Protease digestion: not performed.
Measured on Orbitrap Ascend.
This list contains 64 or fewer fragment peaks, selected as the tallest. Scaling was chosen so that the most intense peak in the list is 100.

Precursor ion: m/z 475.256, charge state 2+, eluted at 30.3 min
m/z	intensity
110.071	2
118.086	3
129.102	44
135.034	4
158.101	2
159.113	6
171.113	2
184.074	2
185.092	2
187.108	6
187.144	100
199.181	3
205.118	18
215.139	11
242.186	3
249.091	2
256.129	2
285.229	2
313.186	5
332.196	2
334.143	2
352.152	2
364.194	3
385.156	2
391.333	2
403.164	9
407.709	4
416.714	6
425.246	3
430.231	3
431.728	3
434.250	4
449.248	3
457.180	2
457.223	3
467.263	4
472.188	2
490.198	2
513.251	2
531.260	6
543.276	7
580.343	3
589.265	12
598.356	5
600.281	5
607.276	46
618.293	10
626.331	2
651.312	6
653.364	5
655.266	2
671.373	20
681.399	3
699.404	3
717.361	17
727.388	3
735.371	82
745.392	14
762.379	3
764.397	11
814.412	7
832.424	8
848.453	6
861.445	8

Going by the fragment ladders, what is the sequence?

The precursor at m/z 475.256 with charge 2+ has a neutral mass of 948.497 Da.

Reading the y ions from the C-terminus, with water plus a proton (19.018) as the start:
y1 118.086: +99.068 = V
y2 205.118: +87.032 = S
y3 352.152: +147.034 = M(+15.99)
y(n) 607.276: +255.124 = residues not identified by this step
y(n) 735.371: +128.095 = K
y(n) 848.453: +113.082 = L/I
What is left from the last y ion to MH+: 101.05 = T

Here is the b series, read from the N-terminus and starting from a proton (1.007):
b2 215.139: +214.132 = a gap, perhaps L/I + T
b(n) 598.356: +383.217 = residues not identified by this step
b(n) 745.392: +147.036 = M(+15.99)
b(n) 832.424: +87.032 = S
Interval from the last b ion to the full peptide (MH+ less H2O): 99.07 = V

Reading, N- to C-terminus: TLK[255.124]M[Oxidation]SV (unresolved stretches are given as masses). Read L as L or I.

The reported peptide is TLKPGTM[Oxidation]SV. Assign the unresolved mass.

The gap of 255.124 is PGT, calculated 255.122.
Peptide mass: 948.495 Da (calculated).

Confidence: 0.99
Peak annotations: 187.144 is a2, 735.371 is y7, 607.276 is y6, 671.373 is y7-CH4SO, 205.118 is y2, 717.361 is y7-H2O, 745.392 is b7, 589.265 is y6-H2O, 215.139 is b2, 403.164 is int(PGTM[Oxidation]), 832.424 is b8, 814.412 is b8-H2O, 543.276 is y6-CH4SO, 848.453 is y8, 416.714 is b8 2+, 187.108 is y2-H2O, 598.356 is b6, 407.709 is b8-H2O 2+, 727.388 is b7-H2O, 242.186 is int(LK), 580.343 is b6-H2O, 364.194 is b7-H2O 2+, 118.086 is y1, 490.198 is int(PGTM[Oxidation]S), 334.143 is y3-H2O, 352.152 is y3, 256.129 is int(PGT), 249.091 is int(TM[Oxidation])